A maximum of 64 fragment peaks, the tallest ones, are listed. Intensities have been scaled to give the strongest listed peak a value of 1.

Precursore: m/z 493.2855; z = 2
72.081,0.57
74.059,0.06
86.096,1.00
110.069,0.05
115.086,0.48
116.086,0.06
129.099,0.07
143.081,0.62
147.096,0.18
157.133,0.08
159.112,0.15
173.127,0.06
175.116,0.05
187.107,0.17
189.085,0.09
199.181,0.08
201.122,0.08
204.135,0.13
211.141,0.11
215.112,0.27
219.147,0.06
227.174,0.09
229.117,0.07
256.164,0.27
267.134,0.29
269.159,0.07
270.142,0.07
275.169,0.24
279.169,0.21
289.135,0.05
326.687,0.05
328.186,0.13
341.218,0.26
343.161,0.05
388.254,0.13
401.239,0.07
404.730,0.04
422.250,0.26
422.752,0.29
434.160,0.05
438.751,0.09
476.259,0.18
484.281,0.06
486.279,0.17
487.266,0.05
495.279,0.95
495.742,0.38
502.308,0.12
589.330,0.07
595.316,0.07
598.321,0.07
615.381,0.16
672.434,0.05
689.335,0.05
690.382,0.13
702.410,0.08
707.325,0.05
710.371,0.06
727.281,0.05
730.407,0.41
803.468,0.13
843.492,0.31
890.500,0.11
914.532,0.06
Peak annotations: {"204.135": "y(2) +GK", "275.169": "y(3) +A", "388.254": "y(4) +L", "615.381": "y(6) +NL", "730.407": "y(7) +D", "843.492": "y(8) +L", "422.250": "y(8) 2+", "914.532": "y(9) +A", "143.081": "b(2) +AA", "256.164": "b(3) +L", "598.321": "b(6) +DNL", "187.107": "y(2)-NH3", "115.086": "a(2)", "484.281": "precursor-H2O 2+", "341.218": "internal NLL", "343.161": "internal LDN", "86.096": "imm(L/I)"}
Interpretation: AALDNLLAGK
Estimated confidence: 99%
Next best: none found
PTMs: none | Elemental formula: C43H76N12O14 | Precursor error: -4.0 ppm | Bond coverage: 7 of 9 | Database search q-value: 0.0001 | From protein: Thiol-disulfide isomerase and thioredoxin (MEALZ_4019, G4T1C6) | Measured neutral mass: 984.556 Da | Order not shown by the fragments: N5-L6, G9-K10

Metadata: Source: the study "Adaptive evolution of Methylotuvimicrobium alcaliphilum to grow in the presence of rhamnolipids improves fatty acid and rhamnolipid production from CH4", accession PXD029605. This sample is of Methylotuvimicrobium alcaliphilum 20Z origin. Conditions of this sample: material: cells; medium: Pi medium with methane. Digestion of the proteins employed trypsin. Run on 6550 iFunnel Q-TOF LC/MS.